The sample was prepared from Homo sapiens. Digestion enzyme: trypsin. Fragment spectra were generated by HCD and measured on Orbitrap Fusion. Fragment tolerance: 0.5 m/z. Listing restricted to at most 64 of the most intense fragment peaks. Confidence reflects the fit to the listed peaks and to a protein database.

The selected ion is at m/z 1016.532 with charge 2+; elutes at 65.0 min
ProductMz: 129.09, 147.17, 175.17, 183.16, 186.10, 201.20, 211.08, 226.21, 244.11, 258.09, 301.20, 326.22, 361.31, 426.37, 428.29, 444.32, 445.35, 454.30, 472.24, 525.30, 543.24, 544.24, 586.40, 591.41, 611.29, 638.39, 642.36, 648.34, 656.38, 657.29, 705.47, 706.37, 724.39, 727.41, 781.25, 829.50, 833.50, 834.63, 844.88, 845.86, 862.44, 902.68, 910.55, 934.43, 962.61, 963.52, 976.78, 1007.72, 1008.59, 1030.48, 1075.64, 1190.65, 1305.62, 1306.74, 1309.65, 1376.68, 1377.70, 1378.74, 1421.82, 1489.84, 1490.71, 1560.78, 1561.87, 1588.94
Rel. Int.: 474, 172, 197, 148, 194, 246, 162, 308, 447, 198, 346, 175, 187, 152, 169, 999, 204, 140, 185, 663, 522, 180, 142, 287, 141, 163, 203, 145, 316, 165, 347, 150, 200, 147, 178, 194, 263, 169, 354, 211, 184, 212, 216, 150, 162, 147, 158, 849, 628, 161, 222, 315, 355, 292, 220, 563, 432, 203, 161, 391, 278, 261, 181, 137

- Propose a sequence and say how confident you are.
  EVDKALADDLEKNFPSLK
Assignment confidence: near certain, 99%

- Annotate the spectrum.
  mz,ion
147.17,y1 +K
444.32,y4 +PSL
591.41,y5 +F
705.47,y6 +N
833.50,y7 +K
962.61,y8 +E
1075.64,y9 +L
1190.65,y10 +D
1305.62,y11 +D
1376.68,y12 +A
1489.84,y13 +L
1560.78,y14 +A
844.88,y15²⁺ +K
902.68,y16²⁺ +D
472.24,b4
543.24,b5 +A
656.38,b6 +L
727.41,b7 +A
1588.94,b14
129.09,y1-H2O
426.37,y4-H2O
211.08,b2-H2O
326.22,b3-H2O
454.30,b4-H2O
525.30,b5-H2O
638.39,b6-H2O
1309.65,b12-H2O
201.20,a2
1007.72,precursor-H2O²⁺
445.35,y4+i
544.24,b5+i
657.29,b6+i
706.37,y6+i
834.63,y7+i
1306.74,y11+i
1377.70,y12+i
1490.71,y13+i
1561.87,y14+i

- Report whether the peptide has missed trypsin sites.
  The sequence shows 2: after K4 and K12.

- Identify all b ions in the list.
  b4, b5, b6, b7 and b14.

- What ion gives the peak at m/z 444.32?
  The ion y4 gives the peak at m/z 444.32; it corresponds to the last 4 residues (PSLK), charge 1+.

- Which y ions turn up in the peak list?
  y1, y4, y5, y6, y7, y8, y9, y10, y11, y12, y13, y14, y15 and y16.